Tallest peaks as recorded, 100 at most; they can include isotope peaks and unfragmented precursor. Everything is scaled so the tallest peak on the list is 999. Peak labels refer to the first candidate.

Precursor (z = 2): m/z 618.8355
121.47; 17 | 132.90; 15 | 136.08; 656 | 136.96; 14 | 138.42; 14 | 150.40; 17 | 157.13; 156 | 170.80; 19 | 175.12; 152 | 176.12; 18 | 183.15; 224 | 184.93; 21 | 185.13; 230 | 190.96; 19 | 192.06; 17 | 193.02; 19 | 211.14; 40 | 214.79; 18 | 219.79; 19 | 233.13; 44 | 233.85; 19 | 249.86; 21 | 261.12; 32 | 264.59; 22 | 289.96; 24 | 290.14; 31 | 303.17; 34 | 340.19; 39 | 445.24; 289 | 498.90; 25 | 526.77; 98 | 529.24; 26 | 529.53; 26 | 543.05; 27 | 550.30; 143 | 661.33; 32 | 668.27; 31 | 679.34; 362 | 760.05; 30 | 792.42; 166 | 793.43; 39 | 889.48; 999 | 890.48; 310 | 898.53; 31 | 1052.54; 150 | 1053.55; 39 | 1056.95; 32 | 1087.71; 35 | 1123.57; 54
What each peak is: 175.12 is y(1) +R; 290.14 is y(2) +D; 550.30 is y(4) +LF; 679.34 is y(5) +E; 792.42 is y(6) +I; 889.48 is y(7) +P; 1052.54 is y(8) +Y; 526.77 is y(8)++; 1123.57 is y(9) +A; 185.13 is b(2) +IA; 445.24 is b(4) +YP; 661.33 is y(5)-H2O; 157.13 is a(2); 183.15 is internal-PI-CO; 211.14 is internal-PI; 233.13 is internal-YP-CO; 261.12 is internal-YP; 340.19 is internal-PIE; 136.08 is imm Y; 176.12 is y(1) isotope; 793.43 is y(6) isotope; 890.48 is y(7) isotope; 1053.55 is y(8) isotope
Best candidate: IAYPIELFDR
How sure: 99%
Mods: none
Elemental formula: C59H89N13O16
Precursor mass error: +1.1 ppm
Intensity explained: 88%
Bonds covered: 8 of 9
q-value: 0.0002
Neutral mass: 1235.656 Da
Residues the ladder does not order: L7-F8

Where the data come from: The sample was sourced from Candidatus Thiodictyon syntrophicum str. Cad16. The sample: strain: Cad16T; genome: GCA_002813775.1; material: cells from in situ dialysis bag culture; medium: autotrophic Pfennig's medium II; setting: Lake Cadagno chemocline, in situ. The peptides come from proteins digested with trypsin. Instrument used: Q Exactive. Fragmentation used: HCD.